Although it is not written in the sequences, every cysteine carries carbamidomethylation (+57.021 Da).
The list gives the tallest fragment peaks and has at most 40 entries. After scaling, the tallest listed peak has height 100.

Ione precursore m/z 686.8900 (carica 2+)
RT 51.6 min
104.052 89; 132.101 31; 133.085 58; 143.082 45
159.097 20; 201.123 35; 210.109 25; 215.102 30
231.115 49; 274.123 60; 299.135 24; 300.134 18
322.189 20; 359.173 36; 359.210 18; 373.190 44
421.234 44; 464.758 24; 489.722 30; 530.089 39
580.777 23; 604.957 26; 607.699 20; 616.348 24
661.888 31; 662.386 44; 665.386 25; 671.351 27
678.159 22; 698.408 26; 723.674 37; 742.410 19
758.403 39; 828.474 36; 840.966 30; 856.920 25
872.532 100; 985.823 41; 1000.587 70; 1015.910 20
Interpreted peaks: y2 +FR 322.189; y5 +NLI 662.386; y7 +PI 872.532; y8 +Q 1000.587; b1 +[Carbamyl]-V 143.082; b2 +M 274.123; b3 +V 373.190; int MVQ 359.173; immonium M 104.052
ID: [Carbamyl]-VMVQPINLIFR
Posterior probability: 0.85
Other candidates: -
Calculated monoisotopic mass: 1371.7697 Da
Precursor error: -3.1 ppm
Intensity explained: 36%
Cleavages seen: 6 of 10
Protein: Small nuclear ribonucleoprotein E (SNRPE, P62304)
Neutral mass: 1371.765 Da

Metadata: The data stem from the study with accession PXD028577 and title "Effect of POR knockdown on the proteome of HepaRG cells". Sampled organism(s): Homo sapiens. Conditions of this sample: strain: HepaRG; material: differentiated HepaRG cells. Protease: trypsin. Spectra from 6550 iFunnel Q-TOF LC/MS.